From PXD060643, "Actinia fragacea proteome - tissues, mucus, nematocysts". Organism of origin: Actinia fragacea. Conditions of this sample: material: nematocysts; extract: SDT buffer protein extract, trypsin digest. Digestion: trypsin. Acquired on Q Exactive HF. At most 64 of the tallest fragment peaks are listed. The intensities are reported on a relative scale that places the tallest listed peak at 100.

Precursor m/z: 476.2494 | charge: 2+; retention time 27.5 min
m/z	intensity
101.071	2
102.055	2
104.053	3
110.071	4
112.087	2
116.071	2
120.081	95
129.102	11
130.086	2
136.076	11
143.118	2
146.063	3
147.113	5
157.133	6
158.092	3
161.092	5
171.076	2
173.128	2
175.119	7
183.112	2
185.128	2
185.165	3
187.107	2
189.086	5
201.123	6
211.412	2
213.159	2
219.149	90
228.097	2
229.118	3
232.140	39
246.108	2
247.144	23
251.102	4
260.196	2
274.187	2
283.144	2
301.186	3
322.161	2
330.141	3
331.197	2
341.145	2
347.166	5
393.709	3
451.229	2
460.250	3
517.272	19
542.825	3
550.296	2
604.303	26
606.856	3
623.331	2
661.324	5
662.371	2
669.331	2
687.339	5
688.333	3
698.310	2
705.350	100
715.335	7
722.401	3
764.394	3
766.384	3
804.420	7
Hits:
- FVTSGIDGR - 99%
Modified residues: none | Molecular formula: C41H66N12O14 | Mass error: +2.2 ppm | Cleavages seen: 8 of 8 | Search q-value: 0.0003 | Measured neutral mass: 950.484 Da | Order taken from the database: none
Peak annotations: 112.087 = Imm-R-NH3, 120.081 = Imm-F, 158.092 = y1-NH3, 161.092 = internal-TS-CO, 171.076 = internal-TS-H2O, 173.128 = internal-VT-CO, 175.119 = y1, 183.112 = internal-VT-H2O, 189.086 = internal-TS, 201.123 = internal-VT, 219.149 = a2, 228.097 = internal-TSG-H2O, 229.118 = internal-ID, 232.140 = y2, 246.108 = internal-TSG, 247.144 = b2, 330.141 = y3-NH3, 347.166 = y3, 393.709 = y8-H2O++, 460.250 = y4, 517.272 = y5, 604.303 = y6, 687.339 = y7-H2O, 705.350 = y7, 804.420 = y8